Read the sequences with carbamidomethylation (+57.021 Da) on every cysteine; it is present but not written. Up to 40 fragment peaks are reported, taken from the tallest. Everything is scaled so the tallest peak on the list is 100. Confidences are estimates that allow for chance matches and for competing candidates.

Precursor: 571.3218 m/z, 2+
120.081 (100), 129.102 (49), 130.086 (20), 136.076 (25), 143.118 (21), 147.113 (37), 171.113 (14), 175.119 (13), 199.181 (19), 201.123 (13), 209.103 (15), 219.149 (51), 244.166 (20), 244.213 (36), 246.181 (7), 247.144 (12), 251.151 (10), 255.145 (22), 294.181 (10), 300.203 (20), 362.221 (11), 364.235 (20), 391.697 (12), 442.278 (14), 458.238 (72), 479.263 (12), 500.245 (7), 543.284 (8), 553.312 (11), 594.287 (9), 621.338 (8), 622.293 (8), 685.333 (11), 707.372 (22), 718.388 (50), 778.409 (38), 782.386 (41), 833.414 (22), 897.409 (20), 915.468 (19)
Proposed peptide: LLHALDANFK 0.99
Backbone bonds with an ion: 7 of 9
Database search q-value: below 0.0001
Taxon: Entamoeba histolytica
Interpreted peaks:
120.081 100 immonium F
129.102 49 y1-H2O
130.086 20 y1-NH3
136.076 25 n/a
143.118 21 n/a
147.113 37 y1
171.113 14 n/a
175.119 13 n/a
199.181 19 a2
201.123 13 n/a
209.103 15 internal-HA
219.149 51 n/a
244.166 20 n/a
244.213 36 n/a
246.181 7 n/a
247.144 12 n/a
251.151 10 internal-LH
255.145 22 n/a
294.181 10 y2
300.203 20 n/a
362.221 11 n/a
364.235 20 b3
391.697 12 n/a
442.278 14 n/a
458.238 72 y8++
479.263 12 y4
500.245 7 n/a
543.284 8 n/a
553.312 11 n/a
594.287 9 y5
621.338 8 n/a
622.293 8 n/a
685.333 11 n/a
707.372 22 y6
718.388 50 n/a
778.409 38 y7
782.386 41 n/a
833.414 22 n/a
897.409 20 n/a
915.468 19 y8

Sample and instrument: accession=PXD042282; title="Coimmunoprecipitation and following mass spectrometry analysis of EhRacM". Species of origin: Entamoeba histolytica HM-1:IMSS. Recorded for this sample: strain: HM-1:IMSS; material: trophozoites; genotype: HA-EhRacM overexpression; treatment: DSP crosslinking; medium: BIS medium; extract: anti-HA co-immunoprecipitation eluate. The proteins underwent trypsin digestion. Spectra were acquired on Orbitrap Fusion Lumos.